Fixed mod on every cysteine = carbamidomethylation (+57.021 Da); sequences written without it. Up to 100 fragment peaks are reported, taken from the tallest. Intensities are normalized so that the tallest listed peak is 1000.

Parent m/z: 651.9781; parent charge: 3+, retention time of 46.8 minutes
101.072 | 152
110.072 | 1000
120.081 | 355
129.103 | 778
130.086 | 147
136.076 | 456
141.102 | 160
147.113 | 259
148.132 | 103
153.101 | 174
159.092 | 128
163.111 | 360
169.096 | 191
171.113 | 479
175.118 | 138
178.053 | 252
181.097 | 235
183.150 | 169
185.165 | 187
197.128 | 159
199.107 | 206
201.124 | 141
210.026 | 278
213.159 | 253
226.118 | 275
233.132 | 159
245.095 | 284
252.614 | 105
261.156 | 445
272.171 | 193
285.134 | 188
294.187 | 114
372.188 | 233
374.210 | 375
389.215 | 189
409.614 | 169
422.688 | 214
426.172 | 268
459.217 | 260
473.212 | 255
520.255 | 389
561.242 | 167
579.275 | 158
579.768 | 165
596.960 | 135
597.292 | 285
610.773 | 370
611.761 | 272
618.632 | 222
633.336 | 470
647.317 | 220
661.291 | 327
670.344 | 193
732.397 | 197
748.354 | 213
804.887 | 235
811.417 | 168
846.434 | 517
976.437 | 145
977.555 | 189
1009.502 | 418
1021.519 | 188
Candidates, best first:
  TPM(+15.99)ISDFHYNVIMQNK	0.99
Formula: C86H132N22O26S2; Precursor mass error: +0.0 ppm; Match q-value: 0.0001; Neutral mass: 1952.912 Da; Order not shown by the fragments: T1-P2, S5-D6, F7-H8
Labelled peaks: {"Imm-H": 110.072, "y1-H2O+": 129.103, "y7+": 846.434, "a2+": 171.113, "y5+": 633.336, "Imm-Y": 136.076, "y2+": 261.156, "y8+": 1009.502, "y4+": 520.255, "Imm-F": 120.081, "b6+": 661.291, "PM(+15.99) internal": 245.095, "b10++": 611.761, "y1+": 147.113, "b8++": 473.212, "VI internal": 213.159, "b2-H2O+": 181.097, "y13++": 804.887, "y3-NH3+": 372.188, "y10++": 647.317, "y12++": 748.354, "b2+": 199.107, "y6+": 732.397, "y3+": 389.215, "FH internal": 285.134, "VI-CO internal": 185.165, "Imm-Q": 101.072, "y1-NH3+": 130.086, "IS internal": 201.124}

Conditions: Digestion was done with trypsin. For these measurements the instrument was Q Exactive and fragmentation was done by HCD.